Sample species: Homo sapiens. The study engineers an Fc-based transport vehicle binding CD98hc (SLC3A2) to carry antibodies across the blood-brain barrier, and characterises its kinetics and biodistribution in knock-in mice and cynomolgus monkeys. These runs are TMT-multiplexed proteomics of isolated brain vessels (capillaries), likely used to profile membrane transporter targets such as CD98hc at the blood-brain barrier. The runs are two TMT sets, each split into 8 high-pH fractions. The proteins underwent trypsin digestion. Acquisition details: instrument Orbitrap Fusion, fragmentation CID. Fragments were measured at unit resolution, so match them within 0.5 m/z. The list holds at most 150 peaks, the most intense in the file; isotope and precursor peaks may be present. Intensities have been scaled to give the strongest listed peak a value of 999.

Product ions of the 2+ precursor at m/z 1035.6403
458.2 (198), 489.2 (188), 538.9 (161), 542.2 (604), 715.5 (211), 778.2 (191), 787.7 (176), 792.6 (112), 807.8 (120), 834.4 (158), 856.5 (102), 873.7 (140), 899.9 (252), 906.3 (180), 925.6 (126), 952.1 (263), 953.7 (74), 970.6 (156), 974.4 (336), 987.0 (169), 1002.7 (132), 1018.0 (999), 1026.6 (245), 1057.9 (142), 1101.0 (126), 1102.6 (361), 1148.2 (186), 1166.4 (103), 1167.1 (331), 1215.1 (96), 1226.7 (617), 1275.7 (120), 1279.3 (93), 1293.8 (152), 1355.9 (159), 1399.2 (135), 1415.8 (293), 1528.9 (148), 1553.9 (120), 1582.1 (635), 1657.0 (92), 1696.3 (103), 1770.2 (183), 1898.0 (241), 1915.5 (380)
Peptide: (tmt)-AIQLNSNSVQALLLK(tmt)
Posterior probability: 99%
Mods: a TMT 6/10/11-plex tag on the N-terminus and a TMT 6/10/11-plex tag on K15; Precursor error: +2.2 ppm; Share of listed intensity explained: 33%; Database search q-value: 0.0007; Protein: Anaphase-promoting complex subunit 7 (ANAPC7, Q9UJX3); Location: 331-345; Species: Homo sapiens; Neutral mass: 2069.266 Da
Peak annotations:
mz,ion
489.2,y(2)
715.5,y(4)
1101.0,y(8)
1415.8,y(11)
1528.9,y(12)
1657.0,y(13)
1770.2,y(14)
542.2,b(3)
856.5,b(6)
970.6,b(7)
1355.9,b(11)
1582.1,b(13)
953.7,b(7)-17
1553.9,a(13)
1026.6,precursor-18^2